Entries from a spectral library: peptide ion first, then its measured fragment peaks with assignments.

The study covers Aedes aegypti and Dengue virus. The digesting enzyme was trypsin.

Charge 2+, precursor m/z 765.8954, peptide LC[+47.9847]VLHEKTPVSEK
110.071	281	imm H
129.102	335	y1-H2O
130.085	152	y1-NH3
147.112	303	y1
155.080	62	?
169.133	53	?
175.117	70	?
186.123	74	?
214.116	39	?
223.154	39	int LH-CO
234.122	46	?
240.133	57	?
251.148	246	int LH
258.143	148	y2-H2O
267.107	106	int HE
268.165	36	?
276.154	127	y2
282.180	64	?
288.202	46	?
350.216	97	int VLH
363.185	546	y3
364.151	100	b3
380.190	122	int LHE
395.201	79	int HEK
403.228	58	?
413.201	54	int PVSE
479.260	80	int VLHE
496.241	56	?
501.210	56	int C[+47.9847]VLH
508.284	99	int LHEK
518.770	92	y9-H2O++
527.777	999	y9++
541.295	45	y5-H2O
559.305	601	y5
575.315	88	y10-H2O++
584.318	913	y10++
607.354	57	?
609.331	75	?
614.292	144	b5
616.328	51	?
624.847	54	y11-H2O++
630.244	49	?
633.852	573	y11++
642.343	66	y6-H2O
660.353	324	y6
692.367	46	?
708.393	37	?
709.347	246	y12++
715.337	38	a6
724.904	108	?
725.418	52	?
743.334	65	b6
756.885	45	parent-H2O++
788.446	344	y7
805.455	46	?
859.398	42	?
871.426	53	b7
899.480	100	y8-H2O
917.487	525	y8
936.455	53	?
954.467	42	b8-H2O
972.476	97	b8
1054.546	192	y9
1168.599	64	b10
Assignment confidence: 90%

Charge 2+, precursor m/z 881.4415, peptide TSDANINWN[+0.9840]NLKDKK
129.102	785	y1-H2O
130.086	148	y1-NH3
147.112	273	y1
161.092	177	a2
171.076	111	b2-H2O
175.118	145	?
186.087	70	int AN
187.071	61	int DA
189.087	199	b2
200.138	124	int NI-CO
226.118	113	?
228.133	149	int NI
230.077	111	int N[+0.9840]N
244.128	169	int KD
257.196	119	y2-H2O
275.207	569	y2
286.102	330	b3-H2O
301.110	207	?
304.112	581	b3
356.108	118	?
372.223	183	y3-H2O
375.150	264	b4
390.233	378	y3
427.146	137	?
444.172	137	?
454.157	108	?
471.182	296	b5-H2O
471.253	187	int N[+0.9840]NLK
472.166	399	b5-NH3
489.192	492	b5
490.187	57	?
500.320	59	y4-H2O
518.327	283	y4
557.254	173	?
584.267	62	b6-H2O
585.255	234	b6-NH3
586.277	153	?
602.274	350	b6
631.413	167	y5
699.295	130	b7-NH3
714.368	130	?
730.390	57	?
745.453	864	y6
765.461	436	?
783.466	119	?
787.404	136	y13++
842.473	157	y7-H2O
843.454	96	y7-NH3
860.481	887	y7
863.432	153	?
864.423	60	?
872.929	134	parent-NH3++
886.399	146	?
900.453	69	?
902.405	111	b8
1014.508	197	?
1046.560	477	y8
1142.593	127	y9-H2O
1143.583	330	y9-NH3
1160.604	999	y9
1273.679	257	y10
1370.690	61	y11-NH3
1387.723	255	y11
1487.673	174	b13
Assignment confidence: 95%

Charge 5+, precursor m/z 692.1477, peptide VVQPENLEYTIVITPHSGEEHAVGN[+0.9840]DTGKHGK
237.122	125	int YT-CO
247.107	130	int YT-H2O
265.118	150	int YT
314.209	243	int TIV
327.202	437	b3
341.143	352	int PEN
341.191	371	y3
360.191	188	?
376.149	81	?
423.181	92	?
452.177	95	?
454.229	155	int VQPE
553.296	77	b5
565.262	218	?
566.249	103	?
583.270	265	int PENLE
587.604	217	y17+++
613.951	97	?
619.628	90	?
619.953	474	y18+++
627.357	254	y6
653.636	153	y19+++
667.340	235	b6
694.305	87	?
711.327	125	?
724.356	286	y21+++
742.383	142	y7
746.329	87	int PENLEY
762.043	92	y22+++
762.388	105	?
780.426	239	b7
783.639	97	?
803.368	78	y16-H2O++
812.369	285	y16++
829.374	186	?
830.367	85	?
847.377	132	?
856.383	76	?
857.397	93	?
880.410	84	?
880.902	264	y17++
892.441	87	b8-NH3
909.466	299	b8
913.446	111	?
914.431	494	y9
920.425	174	y18-H2O++
928.934	188	?
929.427	999	y18++
942.460	111	?
944.432	101	?
957.427	101	?
960.461	83	?
970.947	93	y19-H2O++
979.460	86	?
979.951	420	y19++
1012.513	82	?
1013.502	317	y10
1027.492	94	y20-H2O++
1036.495	455	y20++
1059.523	117	?
1084.533	155	y11
1086.030	330	y21++
1142.564	102	y22++
1155.577	140	b10-H2O
Assignment confidence: 98%

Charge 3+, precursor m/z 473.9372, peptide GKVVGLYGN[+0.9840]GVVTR
110.071	120	?
115.086	24	?
119.049	71	?
120.080	87	?
127.050	27	?
129.102	329	int VG-CO
130.086	44	?
136.075	999	imm Y
143.117	58	int GL-CO
147.112	73	?
157.097	29	int VG
158.091	40	y1-NH3
159.091	25	?
169.133	29	?
171.112	27	int GL
171.148	34	int VV-CO
173.055	46	int GN[+0.9840]
173.128	36	int VT-CO
175.118	236	y1
183.148	33	?
186.123	113	b2
193.096	26	int YG-CO
199.143	26	int VV
201.122	44	int VT
211.143	26	?
221.091	44	int YG
226.117	26	?
235.119	41	?
244.164	31	?
256.164	62	int VVG
259.138	76	y2-NH3
263.688	36	?
267.180	69	b3-H2O
270.180	28	int VGL
276.166	153	y2
283.139	85	?
285.191	68	b3
310.174	33	?
336.117	49	int YGN[+0.9840]
341.253	31	?
342.213	30	?
356.266	29	a4
358.206	34	y3-NH3
369.248	28	int VVGL
375.233	631	y3
384.259	63	b4
398.276	22	?
441.280	59	b5
455.297	73	?
466.185	28	?
497.340	22	?
520.311	40	?
525.338	36	?
526.370	54	a6
531.323	392	y5
536.354	35	b6-H2O
554.363	209	b6
618.361	23	?
646.349	147	y6
685.360	112	y7-H2O
703.369	343	y7
848.423	27	y8-H2O
866.431	69	y8
946.501	31	b10
Assignment confidence: 99%